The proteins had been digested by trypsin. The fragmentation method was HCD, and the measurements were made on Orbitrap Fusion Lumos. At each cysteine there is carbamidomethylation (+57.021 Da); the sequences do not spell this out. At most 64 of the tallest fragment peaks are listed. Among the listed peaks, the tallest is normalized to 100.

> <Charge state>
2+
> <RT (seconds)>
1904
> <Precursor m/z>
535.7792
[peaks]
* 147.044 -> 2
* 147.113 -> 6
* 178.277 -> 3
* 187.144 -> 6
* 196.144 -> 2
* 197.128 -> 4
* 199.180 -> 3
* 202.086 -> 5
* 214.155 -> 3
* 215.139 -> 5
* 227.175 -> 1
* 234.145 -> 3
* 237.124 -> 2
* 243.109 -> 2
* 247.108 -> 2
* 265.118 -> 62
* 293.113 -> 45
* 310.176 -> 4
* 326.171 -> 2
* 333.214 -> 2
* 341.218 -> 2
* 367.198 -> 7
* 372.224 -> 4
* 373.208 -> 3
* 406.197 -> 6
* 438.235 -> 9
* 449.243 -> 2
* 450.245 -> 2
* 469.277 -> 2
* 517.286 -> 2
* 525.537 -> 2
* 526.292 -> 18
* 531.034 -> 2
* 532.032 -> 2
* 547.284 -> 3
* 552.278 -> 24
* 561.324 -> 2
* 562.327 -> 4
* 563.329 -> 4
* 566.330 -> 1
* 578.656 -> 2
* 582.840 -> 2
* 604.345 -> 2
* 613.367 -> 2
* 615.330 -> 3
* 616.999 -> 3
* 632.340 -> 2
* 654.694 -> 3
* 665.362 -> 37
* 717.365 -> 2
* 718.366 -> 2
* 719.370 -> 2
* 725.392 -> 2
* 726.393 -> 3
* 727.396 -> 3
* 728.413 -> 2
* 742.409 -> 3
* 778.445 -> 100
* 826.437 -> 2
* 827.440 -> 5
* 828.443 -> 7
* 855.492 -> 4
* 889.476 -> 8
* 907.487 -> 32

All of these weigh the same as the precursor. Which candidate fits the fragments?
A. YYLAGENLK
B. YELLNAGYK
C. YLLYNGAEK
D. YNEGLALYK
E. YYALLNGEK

B fits best. Totals of matched b and y ions: 2 for A, 10 for B, 2 for C, 3 for D and 2 for E.

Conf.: confident, 99%
Peaks accounted for: 147.113 (y1) | 199.180 (internal-LL-CO) | 227.175 (internal-LL) | 243.109 (internal-NAG) | 265.118 (a2) | 293.113 (b2) | 310.176 (y2) | 341.218 (internal-LLN) | 367.198 (y3) | 406.197 (b3) | 438.235 (y4) | 552.278 (y5) | 665.362 (y6) | 778.445 (y7) | 889.476 (y8-H2O) | 907.487 (y8)